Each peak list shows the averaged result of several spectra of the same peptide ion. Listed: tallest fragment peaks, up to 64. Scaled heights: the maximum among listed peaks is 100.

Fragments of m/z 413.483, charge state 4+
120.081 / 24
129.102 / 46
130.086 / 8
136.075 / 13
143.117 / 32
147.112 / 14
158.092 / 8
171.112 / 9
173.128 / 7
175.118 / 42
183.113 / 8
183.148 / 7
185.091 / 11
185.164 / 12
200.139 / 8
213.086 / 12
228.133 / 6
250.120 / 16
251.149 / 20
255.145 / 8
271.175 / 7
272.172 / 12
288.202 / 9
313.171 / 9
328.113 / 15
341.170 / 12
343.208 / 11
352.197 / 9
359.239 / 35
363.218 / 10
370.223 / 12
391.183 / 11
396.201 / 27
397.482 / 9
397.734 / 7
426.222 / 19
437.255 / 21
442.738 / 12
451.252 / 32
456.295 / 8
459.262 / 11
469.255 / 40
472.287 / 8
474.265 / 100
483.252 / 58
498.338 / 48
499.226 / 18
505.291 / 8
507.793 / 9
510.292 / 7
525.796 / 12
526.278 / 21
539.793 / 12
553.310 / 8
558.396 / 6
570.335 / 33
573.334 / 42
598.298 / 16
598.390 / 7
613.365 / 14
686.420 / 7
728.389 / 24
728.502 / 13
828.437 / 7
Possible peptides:
1) M[+15.9949]KERPIGHLVDALR - near certain, 99%
Modifications: oxidation on M1
Chemical formula: C71H123N23O20S
Backbone bonds with an ion: 8 of 13
Protein's organism: Escherichia coli
Order not fixed by the main ion series: M1-K2, E3-G7
Marked peaks: 474.265 y4; 483.252 b8(2+); 175.118 y1; 573.334 y5; 359.239 y3; 539.793 b9(2+); 459.262 y12(3+); 288.202 y2; 397.482 parent-64(4+); 158.092 y1-17; 397.734 parent-64(4+) M+1; 271.175 y2-17; 686.420 y6; 828.437 b7

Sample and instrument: Source species: Escherichia coli. Ions fragmented via HCD.